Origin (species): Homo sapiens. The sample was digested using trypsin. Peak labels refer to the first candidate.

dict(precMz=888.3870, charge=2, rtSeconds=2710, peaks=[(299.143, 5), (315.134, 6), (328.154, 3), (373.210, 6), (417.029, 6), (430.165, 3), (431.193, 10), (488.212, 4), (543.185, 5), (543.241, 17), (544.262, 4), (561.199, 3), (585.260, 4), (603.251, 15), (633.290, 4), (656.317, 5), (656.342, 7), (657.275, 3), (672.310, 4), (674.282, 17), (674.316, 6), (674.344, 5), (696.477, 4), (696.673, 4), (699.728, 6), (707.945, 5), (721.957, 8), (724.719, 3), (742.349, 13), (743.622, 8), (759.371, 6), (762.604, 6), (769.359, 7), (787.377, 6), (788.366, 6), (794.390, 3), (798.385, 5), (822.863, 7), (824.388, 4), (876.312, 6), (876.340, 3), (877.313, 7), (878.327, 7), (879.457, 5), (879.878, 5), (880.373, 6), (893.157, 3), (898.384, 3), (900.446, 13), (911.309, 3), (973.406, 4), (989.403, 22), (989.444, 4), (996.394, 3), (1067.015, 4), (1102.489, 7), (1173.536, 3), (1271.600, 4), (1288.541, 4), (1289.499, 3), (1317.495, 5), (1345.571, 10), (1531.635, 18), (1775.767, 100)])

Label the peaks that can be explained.
373.210: y3 +PEK, 633.290: y5 +ME, 876.312: y6 +Y(+79.97), 989.403: y7 +I, 1102.489: y8 +L, 1173.536: y9 +A, 1288.541: y10 +D, 1345.571: y11 +G, 1531.635: y13 +DA, 822.863: y14^2 +I, 431.193: b4, 488.212: b5 +G, 603.251: b6 +D, 674.282: b7 +A, 787.377: b8 +L, 900.446: b9 +I, 543.241: y8-NH3^2, 769.359: b8-H2O, 759.371: a8, 879.878: parent-NH3^2, 1775.767: parent, 880.373: parent-NH3^2 M+1

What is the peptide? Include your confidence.
1. MIDAGDALIY(+79.97)MEPEK - 0.99

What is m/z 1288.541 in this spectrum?
The peak at m/z 1288.541 is the ion y10, which here means the last 10 residues (DALIYMEPEK), charge 1+.

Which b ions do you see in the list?
b4, b5, b6, b7, b8 and b9.

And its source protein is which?
Leucine--tRNA ligase, cytoplasmic (LARS1, Q9P2J5), residues 498 to 512.

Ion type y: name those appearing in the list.
y3, y5, y6, y7, y8, y9, y10, y11, y13 and y14.